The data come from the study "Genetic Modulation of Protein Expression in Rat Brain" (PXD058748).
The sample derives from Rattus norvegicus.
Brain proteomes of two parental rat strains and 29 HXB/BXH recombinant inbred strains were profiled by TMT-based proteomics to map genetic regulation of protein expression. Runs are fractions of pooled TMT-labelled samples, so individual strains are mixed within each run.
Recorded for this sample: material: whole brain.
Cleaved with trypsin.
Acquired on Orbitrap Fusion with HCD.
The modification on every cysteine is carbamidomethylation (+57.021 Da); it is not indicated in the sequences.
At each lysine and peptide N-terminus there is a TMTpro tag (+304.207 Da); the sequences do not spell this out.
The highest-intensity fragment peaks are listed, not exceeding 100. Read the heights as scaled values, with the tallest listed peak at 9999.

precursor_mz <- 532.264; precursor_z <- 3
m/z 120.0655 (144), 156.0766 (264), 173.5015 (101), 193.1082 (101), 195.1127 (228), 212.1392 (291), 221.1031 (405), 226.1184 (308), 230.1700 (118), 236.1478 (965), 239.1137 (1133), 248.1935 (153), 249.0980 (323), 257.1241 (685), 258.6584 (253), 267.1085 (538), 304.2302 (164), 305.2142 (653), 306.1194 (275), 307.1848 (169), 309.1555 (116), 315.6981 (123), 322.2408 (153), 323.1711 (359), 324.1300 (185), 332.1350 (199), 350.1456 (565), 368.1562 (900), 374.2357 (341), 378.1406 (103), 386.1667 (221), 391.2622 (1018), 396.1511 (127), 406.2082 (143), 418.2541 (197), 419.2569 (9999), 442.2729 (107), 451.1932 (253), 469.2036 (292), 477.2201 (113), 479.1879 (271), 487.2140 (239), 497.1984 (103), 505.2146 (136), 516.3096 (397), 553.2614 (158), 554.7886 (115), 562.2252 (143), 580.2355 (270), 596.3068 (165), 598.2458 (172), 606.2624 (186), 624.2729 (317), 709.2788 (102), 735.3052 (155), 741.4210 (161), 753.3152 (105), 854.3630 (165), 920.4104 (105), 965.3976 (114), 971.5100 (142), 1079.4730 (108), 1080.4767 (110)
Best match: NPPQTEHTEHT
Estimated probability: 99%
Modifications: only the fixed ones
Elemental formula: C61[13C]7H104N18[15N]2O24
Calculated mass: 1593.7708 Da
Intensity explained: 74%
Bond coverage: 9 of 10
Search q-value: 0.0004
Measured neutral mass: 1593.770 Da
Order not shown by the fragments: P3-Q4
Ion assignments:
- 419.2569: b1+
- 239.1137: y2-H2O+
- 391.2622: a1+
- 368.1562: y3-H2O+
- 257.1241: y2+
- 305.2142: intact tag
- 267.1085: int(EH)
- 516.3096: b2+
- 323.1711: int(PPQ)
- 249.0980: int(EH-H2O)
- 624.2729: y5+
- 226.1184: int(PQ)
- 469.2036: y4-H2O+
- 487.2140: y4+
- 195.1127: int(PP)
- 386.1667: y3+
- 606.2624: y5-H2O+
- 854.3630: y7+
- 596.3068: b8-H2O++
- 741.4210: b4+
- 553.2614: int(PPQTE)
- 735.3052: y6-H2O+
- 120.0655: y1+
- 971.5100: b6+
- 505.2146: int(HTEH)
- 554.7886: b7++
- 965.3976: y8-NH3+
- 1080.4767: y9+ 13C
- 1079.4730: y9+
- 753.3152: y6+
- 497.1984: int(EHTE)